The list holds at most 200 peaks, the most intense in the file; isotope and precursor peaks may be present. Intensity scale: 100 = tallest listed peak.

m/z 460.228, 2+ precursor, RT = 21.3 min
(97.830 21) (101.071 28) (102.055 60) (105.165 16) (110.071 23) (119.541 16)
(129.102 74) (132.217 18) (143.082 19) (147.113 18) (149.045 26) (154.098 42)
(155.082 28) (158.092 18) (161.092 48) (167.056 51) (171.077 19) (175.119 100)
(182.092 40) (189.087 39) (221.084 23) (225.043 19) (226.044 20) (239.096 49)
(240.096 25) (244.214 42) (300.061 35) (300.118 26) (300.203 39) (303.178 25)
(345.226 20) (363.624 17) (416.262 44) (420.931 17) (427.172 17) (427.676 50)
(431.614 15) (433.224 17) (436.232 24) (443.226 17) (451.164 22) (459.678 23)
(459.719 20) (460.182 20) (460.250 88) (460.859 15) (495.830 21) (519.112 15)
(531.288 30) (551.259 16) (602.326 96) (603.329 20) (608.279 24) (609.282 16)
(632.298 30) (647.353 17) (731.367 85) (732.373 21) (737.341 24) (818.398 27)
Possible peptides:
1. TSEADAVAR, 0.99
Molecular formula: C36H62N12O16
Calculated monoisotopic mass: 918.4407 Da
Explained intensity: 35%
Source protein: DUF2428 domain-containing protein (EHI_014140, C4LXQ2)
Location: 507-515
Taxon: Entamoeba histolytica
Precursor neutral mass: 918.441 Da
Annotation: y1+ 175.119; y3+ 345.226; y4+ 416.262; y5+ 531.288; y6+ 602.326; y7+ 731.367; y8+ 818.398; b2+ 189.087; y1-NH3+ 158.092; b2-H2O+ 171.077; b3-H2O+ 300.118; a2+ 161.092; imm E 102.055; y6+ iso1 603.329; y7+ iso1 732.373

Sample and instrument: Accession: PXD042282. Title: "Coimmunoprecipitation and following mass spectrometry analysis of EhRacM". Sampled organism(s): Entamoeba histolytica HM-1:IMSS. Recorded for this sample: strain: HM-1:IMSS; material: trophozoites; genotype: empty vector (pEhEx-HA mock); treatment: DSP crosslinking; medium: BIS medium; extract: anti-HA co-immunoprecipitation eluate. Protein cleavage by trypsin. Spectra from Orbitrap Fusion Lumos.